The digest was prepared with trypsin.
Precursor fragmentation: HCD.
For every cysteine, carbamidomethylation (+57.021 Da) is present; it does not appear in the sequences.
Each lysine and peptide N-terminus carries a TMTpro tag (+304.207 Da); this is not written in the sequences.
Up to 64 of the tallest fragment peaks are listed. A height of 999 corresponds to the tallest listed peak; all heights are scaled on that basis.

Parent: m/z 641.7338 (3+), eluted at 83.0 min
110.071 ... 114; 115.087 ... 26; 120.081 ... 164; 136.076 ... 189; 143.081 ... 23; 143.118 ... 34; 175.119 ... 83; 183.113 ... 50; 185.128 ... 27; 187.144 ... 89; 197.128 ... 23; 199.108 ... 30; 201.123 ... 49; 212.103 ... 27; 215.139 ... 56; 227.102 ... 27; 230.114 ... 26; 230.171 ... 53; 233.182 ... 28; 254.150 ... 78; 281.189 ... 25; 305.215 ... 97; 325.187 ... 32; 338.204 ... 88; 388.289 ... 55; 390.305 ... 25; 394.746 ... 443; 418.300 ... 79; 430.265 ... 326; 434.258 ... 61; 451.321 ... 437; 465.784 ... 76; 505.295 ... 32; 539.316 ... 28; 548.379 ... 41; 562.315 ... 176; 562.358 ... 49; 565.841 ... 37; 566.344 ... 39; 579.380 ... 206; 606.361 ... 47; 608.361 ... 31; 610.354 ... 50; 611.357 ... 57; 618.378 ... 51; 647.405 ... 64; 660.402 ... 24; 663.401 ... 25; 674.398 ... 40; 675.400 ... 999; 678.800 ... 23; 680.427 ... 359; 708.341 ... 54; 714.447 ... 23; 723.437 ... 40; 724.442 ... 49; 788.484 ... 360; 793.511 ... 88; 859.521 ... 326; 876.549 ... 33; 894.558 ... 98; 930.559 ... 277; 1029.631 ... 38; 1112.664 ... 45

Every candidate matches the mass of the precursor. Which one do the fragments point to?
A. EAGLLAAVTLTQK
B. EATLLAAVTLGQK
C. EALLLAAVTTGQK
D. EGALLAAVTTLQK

Candidate A.

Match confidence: high, 99%
Fragment annotation: 451.321 -> y(1) | 579.380 -> y(2) | 680.427 -> y(3) | 793.511 -> y(4) | 894.558 -> y(5) | 434.258 -> b(1) | 505.295 -> b(2) | 562.315 -> b(3) | 675.400 -> b(4) | 788.484 -> b(5) | 859.521 -> b(6) | 930.559 -> b(7) | 1029.631 -> b(8) | 562.358 -> y(2)-NH3 | 663.401 -> y(3)-NH3 | 876.549 -> y(5)-H2O | 1112.664 -> b(9)-H2O | 647.405 -> a(4) | 115.087 -> int(AA-CO) | 143.081 -> int(AA) | 183.113 -> int(VT-H2O) | 185.128 -> int(LA) | 187.144 -> int(TL-CO) | 197.128 -> int(TL-H2O) | 201.123 -> int(VT) | 212.103 -> int(TQ-H2O) | 215.139 -> int(TL) | 230.114 -> int(TQ) | 305.215 -> whole tag